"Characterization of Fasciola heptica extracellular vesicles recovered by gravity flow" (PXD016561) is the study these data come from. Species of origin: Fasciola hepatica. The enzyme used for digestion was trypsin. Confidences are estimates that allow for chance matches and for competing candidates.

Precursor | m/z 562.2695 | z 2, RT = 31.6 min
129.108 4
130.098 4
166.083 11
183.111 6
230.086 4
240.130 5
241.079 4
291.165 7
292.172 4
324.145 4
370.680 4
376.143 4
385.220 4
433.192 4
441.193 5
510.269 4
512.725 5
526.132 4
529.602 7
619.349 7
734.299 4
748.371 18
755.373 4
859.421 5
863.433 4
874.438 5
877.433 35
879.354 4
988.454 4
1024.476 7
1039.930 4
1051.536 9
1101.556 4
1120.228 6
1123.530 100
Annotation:
mz,ion
291.165,y(3)
619.349,y(6)
748.371,y(7)
877.433,y(8)
1024.476,y(9)
512.725,y(9) 2+
859.421,y(8)-H2O
1123.530,p
ID: VM(+15.99)EESIQSGK (99%)
Elemental formula: C45H78N12O19S
Matched intensity: 60%
Source protein: Stress response protein nhaX (D915_005208, A0A2H1CA34)
Location: 78-87
Precursor neutral mass: 1122.524 Da
Stretches of unproven order: S5-Q7, S8-K10